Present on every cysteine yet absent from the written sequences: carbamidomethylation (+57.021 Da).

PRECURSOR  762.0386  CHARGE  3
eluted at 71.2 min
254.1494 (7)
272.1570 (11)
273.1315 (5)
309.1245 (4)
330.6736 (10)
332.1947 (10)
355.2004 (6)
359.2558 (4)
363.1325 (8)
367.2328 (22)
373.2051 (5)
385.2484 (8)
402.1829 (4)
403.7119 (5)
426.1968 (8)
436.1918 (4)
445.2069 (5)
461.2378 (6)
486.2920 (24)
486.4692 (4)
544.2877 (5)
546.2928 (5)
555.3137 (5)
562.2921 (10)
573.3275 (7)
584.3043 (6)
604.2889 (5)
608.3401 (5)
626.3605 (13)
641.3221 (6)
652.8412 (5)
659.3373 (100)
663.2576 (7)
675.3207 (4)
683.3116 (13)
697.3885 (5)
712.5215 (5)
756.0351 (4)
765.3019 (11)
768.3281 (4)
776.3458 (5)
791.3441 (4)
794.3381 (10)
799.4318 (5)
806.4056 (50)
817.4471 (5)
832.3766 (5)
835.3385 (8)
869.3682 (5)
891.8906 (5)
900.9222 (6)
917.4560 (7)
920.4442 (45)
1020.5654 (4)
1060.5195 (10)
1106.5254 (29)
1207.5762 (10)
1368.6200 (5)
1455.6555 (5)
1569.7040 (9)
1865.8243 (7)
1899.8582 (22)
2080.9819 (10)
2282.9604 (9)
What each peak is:
332.19	y3
461.24	y4
562.29	y5
659.34	y6
806.41	y7
403.71	y7^2+
920.44	y8
1106.53	y9
1207.58	y10
604.29	y10^2+
1569.70	y13
1899.86	y17
272.16	b3
385.25	b4
486.29	b5
573.33	b6
2080.98	b19
273.13	y5-17^2+
641.32	y6-18
776.35	y13-18^2+
254.15	b3-18
367.23	b4-18
555.31	b6-18
626.36	b7-18
697.39	b8-18
756.04	prec-18^3+
363.13	TTC internal
Putative peptide: GITITSAATTCTWNFPTEQGK
P(correct): 99%
Calculated monoisotopic mass: 2283.0841 Da
Precursor mass error: +4.3 ppm
Share of listed intensity explained: 66%
Cleavages seen: 14 of 20
Protein: Elongation factor G (fusA, A0A1M5L9A9)
Order not shown by the fragments: G1-T3, T9-C11, G20-K21

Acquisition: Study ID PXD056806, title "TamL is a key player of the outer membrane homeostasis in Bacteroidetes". Sampled organism(s): Flavobacterium johnsoniae. Experimental condition: medium: CYE medium. Proteins were subjected to digestion with trypsin. These spectra were measured on timsTOF Pro.